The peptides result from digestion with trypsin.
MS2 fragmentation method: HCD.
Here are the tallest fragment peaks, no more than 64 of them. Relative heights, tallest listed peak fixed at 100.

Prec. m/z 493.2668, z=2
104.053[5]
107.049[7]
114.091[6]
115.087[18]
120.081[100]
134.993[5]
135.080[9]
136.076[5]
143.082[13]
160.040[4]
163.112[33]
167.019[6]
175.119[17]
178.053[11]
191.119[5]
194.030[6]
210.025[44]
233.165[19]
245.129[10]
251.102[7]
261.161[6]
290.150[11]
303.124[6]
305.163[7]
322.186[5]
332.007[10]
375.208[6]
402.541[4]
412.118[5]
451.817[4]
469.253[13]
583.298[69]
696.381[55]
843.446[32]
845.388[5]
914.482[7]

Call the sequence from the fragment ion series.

For the precursor at m/z 493.2668 in charge state 2+, the neutral mass is 984.519 Da.

From the C-terminus, the y series, with water plus one proton (19.018) as its origin:
y1 175.119: +156.101 = R
y2 322.186: +147.067 = F
y3 469.253: +147.067 = F
y4 583.298: +114.045 = N
y5 696.381: +113.083 = L/I
y6 843.446: +147.065 = F
y7 914.482: +71.036 = A
From the final y ion to the whole peptide (MH+): 71.04 = A

b series from the N-terminal end, starting value H+ (1.007):
b2 143.082: +142.075 = perhaps A + A
b3 290.150: +147.068 = F

Match = AAFLNFFR, mass (calc.) = 984.518 Da. The masses do not tell L from I, so that choice is not read from the ladders.

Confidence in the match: confident
Fragment ions: 115.087: a2; 120.081: imm. F; 143.082: b2; 175.119: y1; 233.165: int FL-CO; 261.161: int FL; 290.150: b3; 305.163: y2-NH3; 322.186: y2; 469.253: y3; 583.298: y4; 696.381: y5; 843.446: y6; 914.482: y7